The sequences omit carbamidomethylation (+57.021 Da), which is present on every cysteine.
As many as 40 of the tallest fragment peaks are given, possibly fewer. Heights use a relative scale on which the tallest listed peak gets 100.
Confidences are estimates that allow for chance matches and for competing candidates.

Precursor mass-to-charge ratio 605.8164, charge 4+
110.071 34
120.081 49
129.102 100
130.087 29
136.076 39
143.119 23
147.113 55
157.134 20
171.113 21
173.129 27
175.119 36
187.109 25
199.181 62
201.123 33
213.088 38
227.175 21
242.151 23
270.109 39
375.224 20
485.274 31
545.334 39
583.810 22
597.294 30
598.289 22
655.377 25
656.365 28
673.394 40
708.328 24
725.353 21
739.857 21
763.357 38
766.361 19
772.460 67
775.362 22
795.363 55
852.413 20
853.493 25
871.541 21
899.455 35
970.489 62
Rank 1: [Acetyl]-KALHEGVGSGSGSPDGAVVQGLVEK (prob. 0.35)
Precursor neutral mass: 2419.236 Da
Explained peaks: y1 at 147.113, y3 at 375.224, y5 at 545.334, y6 at 673.394, y7 at 772.460, y8 at 871.541, b1 at 171.113, b2 at 242.151, b16++ at 739.857, b17++ at 775.362, y1-H2O at 129.102, y1-NH3 at 130.087, y6-H2O at 655.377, y6-NH3 at 656.365, b17-H2O++ at 766.361, a1 at 143.119, internal PDG at 270.109, imm(H) at 110.071

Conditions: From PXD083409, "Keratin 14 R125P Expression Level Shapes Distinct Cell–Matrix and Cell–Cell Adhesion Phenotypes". Source organism: Homo sapiens. The study asks how the expression level of the dominant keratin 14 R125P mutation, which causes epidermolysis bullosa simplex, reshapes the adhesome and matrisome. Integrin adhesion complexes were isolated from isogenic human keratinocyte lines expressing defined ratios of wild-type and mutant K14 and quantified by label-free spectral-count proteomics. Recorded for this sample: material: integrin adhesion complexes from keratinocytes; time: 72 h culture; extract: DTBP-crosslinked integrin adhesion complex isolation, in-gel trypsin digestion. Digest: trypsin. These spectra were measured on Q Exactive HF.